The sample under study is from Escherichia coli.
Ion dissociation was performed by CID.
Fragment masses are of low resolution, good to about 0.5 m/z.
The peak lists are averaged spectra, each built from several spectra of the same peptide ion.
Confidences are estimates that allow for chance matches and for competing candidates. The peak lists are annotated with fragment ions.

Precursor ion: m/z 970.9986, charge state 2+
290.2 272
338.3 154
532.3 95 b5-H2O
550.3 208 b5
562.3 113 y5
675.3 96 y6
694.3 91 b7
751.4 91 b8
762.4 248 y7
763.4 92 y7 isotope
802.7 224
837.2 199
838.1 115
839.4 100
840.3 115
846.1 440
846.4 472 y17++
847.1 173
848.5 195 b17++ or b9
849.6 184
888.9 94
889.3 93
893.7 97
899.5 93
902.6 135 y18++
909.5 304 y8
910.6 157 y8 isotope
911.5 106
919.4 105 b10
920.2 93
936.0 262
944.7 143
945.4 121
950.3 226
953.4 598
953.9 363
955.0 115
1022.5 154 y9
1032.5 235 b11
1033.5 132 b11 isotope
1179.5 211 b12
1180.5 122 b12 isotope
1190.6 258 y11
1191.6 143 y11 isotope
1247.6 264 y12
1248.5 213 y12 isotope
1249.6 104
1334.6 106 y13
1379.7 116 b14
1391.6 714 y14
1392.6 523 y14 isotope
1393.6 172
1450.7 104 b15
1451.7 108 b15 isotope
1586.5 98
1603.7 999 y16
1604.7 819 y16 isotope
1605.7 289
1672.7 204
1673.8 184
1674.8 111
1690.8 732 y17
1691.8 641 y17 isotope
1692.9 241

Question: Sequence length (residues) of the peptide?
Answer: Peptide length = 19 residues.

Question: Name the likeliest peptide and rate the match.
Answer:
* HLSPDGSGPALFSLANMVK: 0.99

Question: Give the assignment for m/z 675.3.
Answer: The peak at m/z 675.3 belongs to y6, i.e. the last 6 residues (LANMVK), charge 1+.

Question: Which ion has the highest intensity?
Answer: What appears at m/z 1603.7 is y16, namely the last 16 residues (PDGSGPALFSLANMVK), charge 1+.

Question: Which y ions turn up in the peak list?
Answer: y5, y6, y7, y8, y9, y11, y12, y13, y14, y16, y17 and y18.